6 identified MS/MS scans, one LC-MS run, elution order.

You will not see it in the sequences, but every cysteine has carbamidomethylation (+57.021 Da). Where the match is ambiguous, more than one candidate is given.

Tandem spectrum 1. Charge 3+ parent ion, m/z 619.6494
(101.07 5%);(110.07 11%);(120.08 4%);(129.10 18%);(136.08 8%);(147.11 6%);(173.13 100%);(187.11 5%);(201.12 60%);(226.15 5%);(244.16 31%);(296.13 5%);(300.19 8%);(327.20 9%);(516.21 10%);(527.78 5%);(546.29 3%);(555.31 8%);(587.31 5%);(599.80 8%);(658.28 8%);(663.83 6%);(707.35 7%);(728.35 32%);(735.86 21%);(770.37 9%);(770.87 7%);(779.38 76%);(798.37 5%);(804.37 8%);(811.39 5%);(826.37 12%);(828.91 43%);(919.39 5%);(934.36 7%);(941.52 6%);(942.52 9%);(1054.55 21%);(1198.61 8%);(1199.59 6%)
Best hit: SLVSGSQGSPTKPGSNEPK - almost certain
Intensity explained: 79% | Precursor neutral mass: 1855.926 Da
Labelled peaks:
147.11	y1
244.16	y2
187.11	y3^2
728.35	y7
1054.55	y10
527.78	y10^2
1198.61	y12
599.80	y12^2
663.83	y13^2
707.35	y14^2
735.86	y15^2
779.38	y16^2
828.91	y17^2
201.12	b2
300.19	b3
129.10	y1-18
226.15	y2-18
770.37	y16-18^2
770.87	y16-17^2
173.13	a2
327.20	PTK internal
101.07	immonium Q

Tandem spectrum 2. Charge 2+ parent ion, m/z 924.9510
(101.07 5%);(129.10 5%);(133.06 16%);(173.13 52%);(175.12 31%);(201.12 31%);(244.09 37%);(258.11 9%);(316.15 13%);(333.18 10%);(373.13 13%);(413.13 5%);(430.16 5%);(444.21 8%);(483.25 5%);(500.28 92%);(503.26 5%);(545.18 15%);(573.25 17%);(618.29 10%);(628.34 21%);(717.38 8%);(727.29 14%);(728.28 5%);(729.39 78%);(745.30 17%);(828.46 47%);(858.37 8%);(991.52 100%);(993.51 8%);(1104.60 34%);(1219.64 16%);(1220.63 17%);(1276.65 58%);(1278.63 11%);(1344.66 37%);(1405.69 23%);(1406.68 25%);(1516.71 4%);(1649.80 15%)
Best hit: SIDQEGDIYVTQPLDR - almost certain
Intensity explained: 82% | Precursor neutral mass: 1847.887 Da
Labelled peaks:
175.12	y1
500.28	y4
628.34	y5
729.39	y6
828.46	y7
991.52	y8
1104.60	y9
1219.64	y10
1276.65	y11
1405.69	y12
201.12	b2
316.15	b3
444.21	b4
573.25	b5
745.30	b7
858.37	b8
483.25	y4-17
1516.71	y13-17
727.29	b7-18
173.13	a2
244.09	DQ internal
258.11	QE internal
373.13	DQE internal
430.16	DQEG internal
101.07	immonium Q
1406.68	y12 13C

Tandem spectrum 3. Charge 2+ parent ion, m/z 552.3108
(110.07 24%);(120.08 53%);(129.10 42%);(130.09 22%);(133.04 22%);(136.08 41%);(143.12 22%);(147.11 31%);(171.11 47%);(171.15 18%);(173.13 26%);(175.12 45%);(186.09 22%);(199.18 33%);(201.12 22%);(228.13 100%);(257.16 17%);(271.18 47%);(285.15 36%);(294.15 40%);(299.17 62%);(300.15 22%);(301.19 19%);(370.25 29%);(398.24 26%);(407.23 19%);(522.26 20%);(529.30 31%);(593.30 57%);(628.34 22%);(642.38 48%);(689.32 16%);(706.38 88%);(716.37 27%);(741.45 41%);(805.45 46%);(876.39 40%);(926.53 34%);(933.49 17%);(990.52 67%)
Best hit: LGGAVLADIM(ox)K - almost certain
Intensity explained: 69% | Precursor neutral mass: 1102.607 Da
Labelled peaks:
147.11	y1
294.15	y2
407.23	y3
522.26	y4
593.30	y5
706.38	y6
805.45	y7
990.52	y10
171.11	b2
228.13	b3
299.17	b4
398.24	b5
129.10	y1-18
130.09	y1-17
529.30	y5-64
642.38	y6-64
741.45	y7-64
926.53	y10-64
143.12	a2
271.18	a4
370.25	a5
186.09	GGA internal
285.15	GGAV internal
300.15	LAD internal

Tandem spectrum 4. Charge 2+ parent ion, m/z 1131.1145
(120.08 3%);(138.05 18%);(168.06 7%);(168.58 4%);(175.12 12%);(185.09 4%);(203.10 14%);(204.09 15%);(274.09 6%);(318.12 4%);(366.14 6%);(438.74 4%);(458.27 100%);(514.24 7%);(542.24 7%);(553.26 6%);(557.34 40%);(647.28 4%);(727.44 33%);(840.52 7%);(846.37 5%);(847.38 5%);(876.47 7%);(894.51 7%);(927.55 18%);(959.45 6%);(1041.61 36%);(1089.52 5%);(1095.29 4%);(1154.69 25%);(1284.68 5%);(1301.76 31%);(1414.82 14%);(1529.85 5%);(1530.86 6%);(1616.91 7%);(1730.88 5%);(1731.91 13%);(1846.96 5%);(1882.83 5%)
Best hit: VLTTDNSDLFINSIGIVPSVR isolated at M+1 - highly likely
Intensity explained: 72% | Precursor neutral mass: 2260.214 Da (M+1 peak)
Labelled peaks:
175.12	y1
458.27	y4
557.34	y5
727.44	y7
840.52	y8
927.55	y9
1041.61	y10
1154.69	y11
1301.76	y12
1414.82	y13
1529.85	y14
1616.91	y15
846.37	b8
959.45	b9
1089.52	b10-17
185.09	PS internal
203.10	TT internal
120.08	immonium F
1530.86	y14 13C

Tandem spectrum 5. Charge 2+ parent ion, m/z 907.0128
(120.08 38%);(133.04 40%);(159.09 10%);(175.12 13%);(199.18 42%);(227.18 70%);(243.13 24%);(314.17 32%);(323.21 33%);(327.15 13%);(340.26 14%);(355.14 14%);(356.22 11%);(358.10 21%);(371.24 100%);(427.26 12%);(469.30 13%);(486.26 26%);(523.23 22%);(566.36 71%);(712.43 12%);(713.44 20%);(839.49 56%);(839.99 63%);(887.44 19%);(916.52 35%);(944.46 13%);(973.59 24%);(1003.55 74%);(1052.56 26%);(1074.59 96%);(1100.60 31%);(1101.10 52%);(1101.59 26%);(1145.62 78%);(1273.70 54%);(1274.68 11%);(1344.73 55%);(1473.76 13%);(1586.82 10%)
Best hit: ILLEAQAASGFLLDPVR - almost certain
Intensity explained: 61% | Precursor neutral mass: 1812.011 Da
Labelled peaks:
175.12	y1
371.24	y3
486.26	y4
712.43	y6
916.52	y8
1003.55	y9
1074.59	y10
1145.62	y11
1273.70	y12
1344.73	y13
1473.76	y14
227.18	b2
340.26	b3
469.30	b4
1101.59	b11
199.18	a2
243.13	LE internal
314.17	LEA internal
356.22	LLE internal
427.26	LLEA internal
120.08	immonium F

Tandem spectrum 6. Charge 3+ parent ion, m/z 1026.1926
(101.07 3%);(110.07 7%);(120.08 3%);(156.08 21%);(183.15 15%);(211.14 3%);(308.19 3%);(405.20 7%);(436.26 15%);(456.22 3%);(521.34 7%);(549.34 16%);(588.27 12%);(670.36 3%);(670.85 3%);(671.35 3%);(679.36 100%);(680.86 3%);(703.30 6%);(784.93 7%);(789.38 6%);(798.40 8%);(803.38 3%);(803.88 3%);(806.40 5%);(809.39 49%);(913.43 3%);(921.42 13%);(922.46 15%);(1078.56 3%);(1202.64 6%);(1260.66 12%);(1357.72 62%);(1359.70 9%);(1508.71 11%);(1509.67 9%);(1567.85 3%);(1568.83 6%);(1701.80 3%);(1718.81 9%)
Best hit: LSSSFGNLDPFGTGQPLPPLQIPQQTAQH isolated at M+1 - highly likely
Intensity explained: 85% | Precursor neutral mass: 3075.556 Da (M+1 peak)
Labelled peaks:
156.08	y1
456.22	y4
809.39	y7
405.20	y7^2
922.46	y8
1260.66	y11
1357.72	y12
679.36	y12^2
1567.85	y14
806.40	b8
921.42	b9
1508.71	b15
1718.81	b17
670.36	y12-18^2
670.85	y12-17^2
789.38	b8-17
1701.80	b17-17
183.15	PL-28 internal
211.14	PL internal
308.19	PLP internal
436.26	QPLP internal
549.34	PPLQI internal
588.27	PFGTGQ internal
101.07	immonium Q
110.07	immonium H
120.08	immonium F
671.35	y12-17^2 13C

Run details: This one is from Homo sapiens. Method development study of an online two-dimensional reverse phase/reverse phase LC-MS/MS platform with a non-contiguous fractionating and concatenating (NCFC) device, compared with conventional contiguous 2D-RP/RPLC. A 20 ug human peptide digest was separated into 10 online fractions, run in triplicate with concatenation and once without. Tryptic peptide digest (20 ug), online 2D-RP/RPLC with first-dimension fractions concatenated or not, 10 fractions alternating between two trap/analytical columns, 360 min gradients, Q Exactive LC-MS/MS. Conditions of this sample: fraction: 08. Fragmented using HCD.